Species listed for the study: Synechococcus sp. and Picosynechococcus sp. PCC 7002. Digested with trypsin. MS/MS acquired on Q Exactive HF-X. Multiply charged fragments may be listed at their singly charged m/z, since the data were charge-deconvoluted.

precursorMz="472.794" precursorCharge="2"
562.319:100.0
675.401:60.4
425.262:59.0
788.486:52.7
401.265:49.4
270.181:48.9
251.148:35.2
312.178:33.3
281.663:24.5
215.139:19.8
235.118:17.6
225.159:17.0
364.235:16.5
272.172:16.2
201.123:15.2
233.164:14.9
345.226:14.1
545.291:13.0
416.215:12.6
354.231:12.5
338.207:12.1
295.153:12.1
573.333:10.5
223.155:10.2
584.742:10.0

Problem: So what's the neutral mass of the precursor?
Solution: In daltons, 943.573, from (m/z − 1.00728) × 2.

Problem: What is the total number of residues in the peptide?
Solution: 8 residues in total.

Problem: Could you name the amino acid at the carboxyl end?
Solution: Arginine, symbol R.

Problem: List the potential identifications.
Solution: GVLLHIHR
Match probability: 0.99

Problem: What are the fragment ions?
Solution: 223.155 (internal-LH-CO), 251.148 (internal-LH), 270.181 (b3), 281.663 (y4(2+)), 295.153 (y2-NH3), 312.178 (y2), 338.207 (y5(2+)), 364.235 (internal-LLH), 425.262 (y3), 545.291 (y4-NH3), 562.319 (y4), 675.401 (y5), 788.486 (y6)

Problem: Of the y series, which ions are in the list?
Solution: y2, y3, y4, y5 and y6.

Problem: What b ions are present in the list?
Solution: b3.

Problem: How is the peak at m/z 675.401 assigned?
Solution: At m/z 675.401: y5, corresponding to the last 5 residues (LHIHR), charge 1+.

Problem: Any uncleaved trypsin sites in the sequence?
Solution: Missed sites: 0.